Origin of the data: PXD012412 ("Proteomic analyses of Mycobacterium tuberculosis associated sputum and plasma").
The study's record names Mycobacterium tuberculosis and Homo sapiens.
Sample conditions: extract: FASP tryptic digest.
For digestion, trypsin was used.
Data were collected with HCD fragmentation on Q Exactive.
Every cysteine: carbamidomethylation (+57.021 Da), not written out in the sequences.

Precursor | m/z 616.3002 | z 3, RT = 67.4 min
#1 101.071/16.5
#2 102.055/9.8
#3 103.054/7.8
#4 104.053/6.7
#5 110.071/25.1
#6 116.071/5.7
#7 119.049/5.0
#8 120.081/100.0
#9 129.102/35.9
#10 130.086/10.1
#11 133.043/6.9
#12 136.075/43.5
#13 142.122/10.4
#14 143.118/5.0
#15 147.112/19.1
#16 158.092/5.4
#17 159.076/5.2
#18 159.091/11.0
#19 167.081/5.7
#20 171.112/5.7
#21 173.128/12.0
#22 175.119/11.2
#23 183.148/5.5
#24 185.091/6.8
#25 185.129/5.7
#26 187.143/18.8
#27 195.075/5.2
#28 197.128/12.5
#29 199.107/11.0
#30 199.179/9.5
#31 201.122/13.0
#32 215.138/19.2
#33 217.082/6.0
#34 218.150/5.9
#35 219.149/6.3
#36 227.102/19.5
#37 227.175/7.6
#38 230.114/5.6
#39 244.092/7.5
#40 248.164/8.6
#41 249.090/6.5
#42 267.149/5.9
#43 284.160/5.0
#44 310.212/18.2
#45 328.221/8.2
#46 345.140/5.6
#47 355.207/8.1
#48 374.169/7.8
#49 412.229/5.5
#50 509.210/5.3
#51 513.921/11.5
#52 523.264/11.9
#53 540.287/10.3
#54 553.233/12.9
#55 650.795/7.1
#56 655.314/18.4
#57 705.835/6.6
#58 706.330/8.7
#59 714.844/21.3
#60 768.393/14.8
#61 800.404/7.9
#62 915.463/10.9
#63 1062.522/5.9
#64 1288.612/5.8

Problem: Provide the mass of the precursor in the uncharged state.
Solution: The neutral mass is 1845.879 Da, from (m/z − 1.00728) × 3.

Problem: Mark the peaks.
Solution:
147.112: y1 +K
218.150: y2 +A
355.207: y3 +H
412.229: y4 +G
540.287: y5 +Q
655.314: y6 +D
768.393: y7 +I
915.463: y8 +F
1062.522: y9 +F
1288.612: y11 +PE
215.138: b2 +LT
129.102: y1-H2O
130.086: y1-NH3
201.122: y2-NH3
523.264: y5-NH3
197.128: b2-H2O
187.143: a2
171.112: int(TP-CO)
199.107: int(TP)
217.082: int(DT)
227.102: int(PE)
230.114: int(TQ)
244.092: int(QD)
345.140: int(TQD)
374.169: int(PEF)
101.071: imm Q
102.055: imm E
110.071: imm H
120.081: imm F

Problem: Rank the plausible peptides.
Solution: LTQDTPEFFIDQGHAK
Estimated confidence: 99%
Alternative assignments: nothing close